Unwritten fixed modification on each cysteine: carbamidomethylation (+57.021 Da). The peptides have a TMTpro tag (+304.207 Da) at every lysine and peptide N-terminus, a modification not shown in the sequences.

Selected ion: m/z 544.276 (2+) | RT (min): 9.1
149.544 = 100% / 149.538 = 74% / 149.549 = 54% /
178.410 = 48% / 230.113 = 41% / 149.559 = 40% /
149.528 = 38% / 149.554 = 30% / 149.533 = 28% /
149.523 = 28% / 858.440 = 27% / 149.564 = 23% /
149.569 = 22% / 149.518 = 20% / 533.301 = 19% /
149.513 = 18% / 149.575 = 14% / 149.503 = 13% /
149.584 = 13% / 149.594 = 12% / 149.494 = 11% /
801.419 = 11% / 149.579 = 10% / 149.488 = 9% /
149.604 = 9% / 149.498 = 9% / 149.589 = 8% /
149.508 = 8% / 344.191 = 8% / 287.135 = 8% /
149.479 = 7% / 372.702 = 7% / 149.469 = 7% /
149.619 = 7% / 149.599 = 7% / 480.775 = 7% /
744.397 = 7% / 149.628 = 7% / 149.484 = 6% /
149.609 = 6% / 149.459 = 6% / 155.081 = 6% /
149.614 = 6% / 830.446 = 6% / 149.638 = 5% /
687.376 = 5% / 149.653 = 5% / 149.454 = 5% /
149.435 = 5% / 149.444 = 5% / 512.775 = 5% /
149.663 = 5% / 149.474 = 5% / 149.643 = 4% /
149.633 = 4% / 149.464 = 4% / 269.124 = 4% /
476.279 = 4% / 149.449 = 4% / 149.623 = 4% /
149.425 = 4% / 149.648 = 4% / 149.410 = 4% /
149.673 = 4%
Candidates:
1) GGGGPGGGGPGG (0.85)
2) another sequence or form (0.15)
Chemical formula: C38[13C]7H71N13[15N]2O16 | Backbone bonds with an ion: 6 of 11 | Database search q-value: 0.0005 | Protein's organism: Homo sapiens | Observed mass: 1086.537 Da | Specificity: one end was not made by the enzyme | Order not fixed by the main ion series: G1-G3, P5-G6, P10-G12
Peak identities:
m/z 230.113: y3 +PGG
m/z 287.135: y4 +G
m/z 476.279: b3 +GGG
m/z 533.301: b4 +G
m/z 687.376: b6 +PG
m/z 744.397: b7 +G
m/z 801.419: b8 +G
m/z 858.440: b9 +G
m/z 269.124: y4-H2O
m/z 830.446: a9

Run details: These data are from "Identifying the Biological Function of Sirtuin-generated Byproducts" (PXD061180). Sample origin: Homo sapiens. Sample details: strain: HCT116; material: cell lysate; extract: soluble fraction after 48-58 °C heat gradient; multiplexed treatments: water control, O-acetyl-ADP-ribose, ADP-ribose, nicotinamide, NAD, AMP (1 mM each). Proteins were cut into peptides with trypsin. The instrument in this experiment was Orbitrap Fusion Lumos; ions were fragmented by HCD.